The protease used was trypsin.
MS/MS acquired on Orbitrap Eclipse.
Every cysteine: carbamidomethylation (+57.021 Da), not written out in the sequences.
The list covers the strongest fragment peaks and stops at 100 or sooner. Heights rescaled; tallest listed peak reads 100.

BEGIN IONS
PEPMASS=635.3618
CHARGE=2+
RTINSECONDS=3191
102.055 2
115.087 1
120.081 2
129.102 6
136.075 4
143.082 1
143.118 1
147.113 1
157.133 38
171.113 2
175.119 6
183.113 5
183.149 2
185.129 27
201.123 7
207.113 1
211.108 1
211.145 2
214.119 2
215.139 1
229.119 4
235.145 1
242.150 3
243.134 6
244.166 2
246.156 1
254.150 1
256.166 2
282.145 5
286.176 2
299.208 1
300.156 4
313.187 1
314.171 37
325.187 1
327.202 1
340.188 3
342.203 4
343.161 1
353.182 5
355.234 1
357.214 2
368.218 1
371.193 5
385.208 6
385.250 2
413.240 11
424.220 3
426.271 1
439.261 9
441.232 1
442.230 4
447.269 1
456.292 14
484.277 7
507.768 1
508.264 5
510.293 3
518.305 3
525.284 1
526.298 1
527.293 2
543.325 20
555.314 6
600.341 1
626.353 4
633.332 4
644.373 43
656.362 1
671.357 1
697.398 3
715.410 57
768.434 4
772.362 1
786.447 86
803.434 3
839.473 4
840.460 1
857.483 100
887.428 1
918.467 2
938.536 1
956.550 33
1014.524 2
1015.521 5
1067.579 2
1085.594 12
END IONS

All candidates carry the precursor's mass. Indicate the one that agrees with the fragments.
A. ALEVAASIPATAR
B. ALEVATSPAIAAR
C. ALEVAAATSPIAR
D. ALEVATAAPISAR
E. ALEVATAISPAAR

C

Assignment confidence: very strong, 99%
Interpreted peaks:
| m/z | ion |
|---|---|
| 857.483 | y9 |
| 786.447 | y8 |
| 715.410 | y7 |
| 644.373 | y6 |
| 157.133 | a2 |
| 314.171 | b3 |
| 956.550 | y10 |
| 185.129 | b2 |
| 543.325 | y5 |
| 456.292 | y4 |
| 1085.594 | y11 |
| 413.240 | b4 |
| 484.277 | b5 |
| 201.123 | int. EV-CO |
| 175.119 | y1 |
| 243.134 | int. LE |
| 555.314 | b6 |
| 371.193 | int. EVAA |
| 282.145 | int. EVA-H2O |
| 229.119 | int. EV |
| 300.156 | int. EVA |
| 839.473 | y9-H2O |
| 342.203 | int. LEV |
| 768.434 | y8-H2O |
| 626.353 | b7 |
| 242.150 | int. VAA |
| 697.398 | y7-H2O |
| 1067.579 | y11-H2O |
| 171.113 | int. VA |
| 183.149 | int. PI-CO |
| 286.176 | a3 |
| 102.055 | E immonium |
| 211.145 | int. PI |
| 214.119 | int. AAA |
| 215.139 | int. LE-CO |
| 246.156 | y2 |
| 526.298 | y5-NH3 |
| 938.536 | y10-H2O |
| 143.118 | int. VA-CO |
| 840.460 | y9-NH3 |
| 115.087 | int. AA-CO |
| 211.108 | int. EV-H2O |
| 313.187 | int. VAAA |
| 143.082 | int. AA |